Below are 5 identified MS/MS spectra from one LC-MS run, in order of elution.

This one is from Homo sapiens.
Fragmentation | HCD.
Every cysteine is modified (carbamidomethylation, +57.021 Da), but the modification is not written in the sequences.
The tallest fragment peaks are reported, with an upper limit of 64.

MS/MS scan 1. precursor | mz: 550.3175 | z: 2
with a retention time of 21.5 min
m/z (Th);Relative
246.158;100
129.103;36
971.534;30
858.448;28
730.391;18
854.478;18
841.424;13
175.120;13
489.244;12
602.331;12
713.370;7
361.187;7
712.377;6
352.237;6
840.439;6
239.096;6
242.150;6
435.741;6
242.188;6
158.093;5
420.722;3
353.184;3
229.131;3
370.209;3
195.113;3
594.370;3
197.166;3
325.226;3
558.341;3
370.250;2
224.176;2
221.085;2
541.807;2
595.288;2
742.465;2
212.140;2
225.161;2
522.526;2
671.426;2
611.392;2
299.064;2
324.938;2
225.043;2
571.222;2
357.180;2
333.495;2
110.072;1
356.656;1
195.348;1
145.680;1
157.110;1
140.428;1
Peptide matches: {"KLQQIQDAR": 0.99}
Precursor mass error: +5.4 ppm
Protein: Protein rogdi homolog (ROGDI, Q9GZN7)
Position in protein: 109-117
Precursor neutral mass: 1098.620 Da
Peak identities: y1-H2O at 157.110, y1-NH3 at 158.093, y1 at 175.120, b2-H2O at 224.176, b2-NH3 at 225.161, y2-NH3 at 229.131, int(LQ) at 242.150, b2 at 242.188, y2 at 246.158, b3-H2O at 352.237, int(IQD) at 357.180, y3 at 361.187, int(LQQ) at 370.209, b3 at 370.250, y7-H2O^2+ at 420.722, y4 at 489.244, precursor-NH3^2+ at 541.807, b5-NH3 at 594.370, y5 at 602.331, b5 at 611.392, y6-H2O at 712.377, y6 at 730.391, y7-H2O at 840.439, y7-NH3 at 841.424, b7 at 854.478, y7 at 858.448, y8 at 971.534

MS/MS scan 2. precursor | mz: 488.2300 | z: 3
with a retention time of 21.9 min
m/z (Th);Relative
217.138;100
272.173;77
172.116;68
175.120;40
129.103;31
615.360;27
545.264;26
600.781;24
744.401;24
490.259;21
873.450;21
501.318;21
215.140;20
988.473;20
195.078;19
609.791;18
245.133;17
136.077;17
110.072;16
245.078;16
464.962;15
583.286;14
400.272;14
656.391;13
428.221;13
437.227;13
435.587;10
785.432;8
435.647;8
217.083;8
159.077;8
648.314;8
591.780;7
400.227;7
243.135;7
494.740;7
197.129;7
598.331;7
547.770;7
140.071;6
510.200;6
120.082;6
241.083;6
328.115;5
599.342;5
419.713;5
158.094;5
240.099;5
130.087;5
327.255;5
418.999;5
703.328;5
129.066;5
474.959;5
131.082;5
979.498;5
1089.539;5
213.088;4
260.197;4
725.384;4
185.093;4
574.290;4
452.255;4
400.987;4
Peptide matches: {"MLETDEENTKPR": 0.90}
Precursor mass error: -6.0 ppm
Protein: DmX-like protein 1 (DMXL1, Q9Y485)
Position in protein: 1458-1469
Precursor neutral mass: 1461.668 Da
Peak identities: y1-NH3 at 158.094, y1 at 175.120, int(LE-CO) at 215.140, int(TD) at 217.083, a2 at 217.138, int(LE) at 243.135, int(DE) at 245.078, b2 at 245.133, y2 at 272.173, y3 at 400.272, y7-H2O^2+ at 428.221, y7^2+ at 437.227, y8^2+ at 494.740, y4 at 501.318, y9^2+ at 545.264, y5-NH3 at 598.331, y10-H2O^2+ at 600.781, y10^2+ at 609.791, y5 at 615.360, y6 at 744.401, y7 at 873.450, y8 at 988.473

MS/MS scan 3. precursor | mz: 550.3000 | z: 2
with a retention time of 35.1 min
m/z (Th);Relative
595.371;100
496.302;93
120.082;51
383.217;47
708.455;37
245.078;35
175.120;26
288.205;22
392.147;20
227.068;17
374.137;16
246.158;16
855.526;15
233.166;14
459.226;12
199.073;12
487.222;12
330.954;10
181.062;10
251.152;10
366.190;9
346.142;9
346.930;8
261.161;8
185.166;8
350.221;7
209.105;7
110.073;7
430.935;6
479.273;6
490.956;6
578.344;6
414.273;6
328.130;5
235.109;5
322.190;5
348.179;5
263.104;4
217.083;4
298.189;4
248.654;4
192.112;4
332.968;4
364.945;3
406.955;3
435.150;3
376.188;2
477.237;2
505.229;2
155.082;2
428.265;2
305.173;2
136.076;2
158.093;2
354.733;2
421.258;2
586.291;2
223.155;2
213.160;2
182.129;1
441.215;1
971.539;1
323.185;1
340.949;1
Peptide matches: {"EDFLVIHAR": 0.99}
Precursor mass error: +3.0 ppm
Protein: DmX-like protein 1 (DMXL1, Q9Y485)
Position in protein: 2693-2701
Precursor neutral mass: 1098.585 Da
Peak identities: imm(H) at 110.073, imm(F) at 120.082, y1-NH3 at 158.093, y1 at 175.120, int(LV-CO) at 185.166, int(HA) at 209.105, int(LV) at 213.160, a2 at 217.083, int(IH-CO) at 223.155, b2-H2O at 227.068, int(FL-CO) at 233.166, int(DF-CO) at 235.109, b2 at 245.078, y2 at 246.158, y4^2+ at 248.654, int(IH) at 251.152, int(FL) at 261.161, int(DF) at 263.104, y5^2+ at 298.189, int(IHA) at 322.190, int(VIH) at 350.221, y6^2+ at 354.733, y3-NH3 at 366.190, b3-H2O at 374.137, int(DFL) at 376.188, y3 at 383.217, b3 at 392.147, int(VIHA) at 421.258, y7^2+ at 428.265, a4 at 477.237, y4-NH3 at 479.273, b4-H2O at 487.222, y4 at 496.302, b4 at 505.229, y5-NH3 at 578.344, b5-H2O at 586.291, y5 at 595.371, y6 at 708.455, y7 at 855.526

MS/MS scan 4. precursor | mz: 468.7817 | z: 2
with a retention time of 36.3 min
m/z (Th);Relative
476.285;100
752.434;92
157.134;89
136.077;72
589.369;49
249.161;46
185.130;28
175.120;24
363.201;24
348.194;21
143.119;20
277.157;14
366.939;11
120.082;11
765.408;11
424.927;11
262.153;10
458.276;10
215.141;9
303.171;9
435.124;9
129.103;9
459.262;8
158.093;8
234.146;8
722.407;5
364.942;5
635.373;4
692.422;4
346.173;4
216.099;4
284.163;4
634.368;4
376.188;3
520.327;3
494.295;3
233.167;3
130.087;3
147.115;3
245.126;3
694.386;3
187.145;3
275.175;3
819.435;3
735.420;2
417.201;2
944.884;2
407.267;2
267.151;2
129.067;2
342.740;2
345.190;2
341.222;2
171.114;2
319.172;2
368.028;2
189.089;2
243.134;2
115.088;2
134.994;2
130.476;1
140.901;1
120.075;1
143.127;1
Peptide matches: {"AIYLLTSR": 0.99}
Precursor mass error: +5.2 ppm
Protein: Protein rogdi homolog (ROGDI, Q9GZN7)
Position in protein: 123-130
Precursor neutral mass: 935.549 Da
Peak identities: imm(Y) at 136.077, a2 at 157.134, y1-NH3 at 158.093, y1 at 175.120, b2 at 185.130, int(LT-CO) at 187.145, int(TS) at 189.089, int(LT) at 215.141, y2-NH3 at 245.126, int(IY-CO) at 249.161, y2 at 262.153, int(IY) at 277.157, y3-H2O at 345.190, y3-NH3 at 346.173, b3 at 348.194, y3 at 363.201, y4-H2O at 458.276, y4-NH3 at 459.262, y4 at 476.285, y5 at 589.369, y6 at 752.434

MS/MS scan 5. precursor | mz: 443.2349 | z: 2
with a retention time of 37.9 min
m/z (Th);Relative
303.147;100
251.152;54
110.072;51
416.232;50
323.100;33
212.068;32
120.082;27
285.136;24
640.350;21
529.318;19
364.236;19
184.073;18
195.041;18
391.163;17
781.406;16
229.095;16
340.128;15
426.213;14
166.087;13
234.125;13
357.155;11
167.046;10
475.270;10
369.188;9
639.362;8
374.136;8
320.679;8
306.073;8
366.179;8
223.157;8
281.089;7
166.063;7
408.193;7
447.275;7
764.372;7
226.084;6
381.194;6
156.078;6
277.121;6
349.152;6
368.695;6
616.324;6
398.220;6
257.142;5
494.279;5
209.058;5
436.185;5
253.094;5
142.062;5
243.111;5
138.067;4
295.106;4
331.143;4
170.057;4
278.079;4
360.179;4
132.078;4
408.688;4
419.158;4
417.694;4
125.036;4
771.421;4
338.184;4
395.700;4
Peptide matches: {"NNQLLHF": 0.99}
Precursor mass error: +5.4 ppm
Protein: Protein rogdi homolog (ROGDI, Q9GZN7)
Position in protein: 94-100
Precursor neutral mass: 884.455 Da
Peak identities: imm(H) at 110.072, imm(F) at 120.082, y1 at 166.087, b2-NH3 at 212.068, int(LH-CO) at 223.157, b2 at 229.095, int(NQ) at 243.111, int(LH) at 251.152, y2-H2O at 285.136, y2 at 303.147, y5-NH3^2+ at 320.679, b3-NH3 at 340.128, b3 at 357.155, int(LLH) at 364.236, y3-H2O at 398.220, y3 at 416.232, y4 at 529.318, y5-NH3 at 640.350, y6 at 771.421